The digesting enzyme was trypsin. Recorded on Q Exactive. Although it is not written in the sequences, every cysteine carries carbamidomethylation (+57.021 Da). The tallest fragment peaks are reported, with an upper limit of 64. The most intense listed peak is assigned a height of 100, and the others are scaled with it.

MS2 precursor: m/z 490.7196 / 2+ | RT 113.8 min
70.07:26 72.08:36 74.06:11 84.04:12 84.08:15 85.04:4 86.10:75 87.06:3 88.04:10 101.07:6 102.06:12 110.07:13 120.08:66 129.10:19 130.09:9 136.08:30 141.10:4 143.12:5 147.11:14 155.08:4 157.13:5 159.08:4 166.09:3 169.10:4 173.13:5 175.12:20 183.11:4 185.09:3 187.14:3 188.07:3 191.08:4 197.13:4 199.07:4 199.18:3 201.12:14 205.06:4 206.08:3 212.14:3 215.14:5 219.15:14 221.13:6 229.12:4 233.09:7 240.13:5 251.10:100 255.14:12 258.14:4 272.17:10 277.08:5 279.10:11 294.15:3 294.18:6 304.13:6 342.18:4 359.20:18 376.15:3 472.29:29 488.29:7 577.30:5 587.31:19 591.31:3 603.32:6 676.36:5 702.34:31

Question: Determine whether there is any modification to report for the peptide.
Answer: No reportable modification.

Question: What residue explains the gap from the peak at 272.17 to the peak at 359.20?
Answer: Here the gap is 87.03, a match for serine (S) with its residue mass of 87.03.

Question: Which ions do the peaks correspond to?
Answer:
ion	m/z
y_1	175.12
y_2	272.17
y_3	359.20
y_4	472.29
y_5	587.31
y_6	702.34
b_2	279.10
y_2-NH3	255.14
y_3-NH3	342.18
a_1	88.04
a_2	251.10
IS-CO internal	173.13
IS-H2O internal	183.11
SP internal	185.09
IS internal	201.12
DI internal	229.12
Imm-P	70.07
Imm-L/I	86.10
Imm-Y	136.08

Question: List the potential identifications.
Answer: DYDDISPR (confidence 0.99)

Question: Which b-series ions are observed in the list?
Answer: b2.

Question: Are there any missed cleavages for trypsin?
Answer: It has none.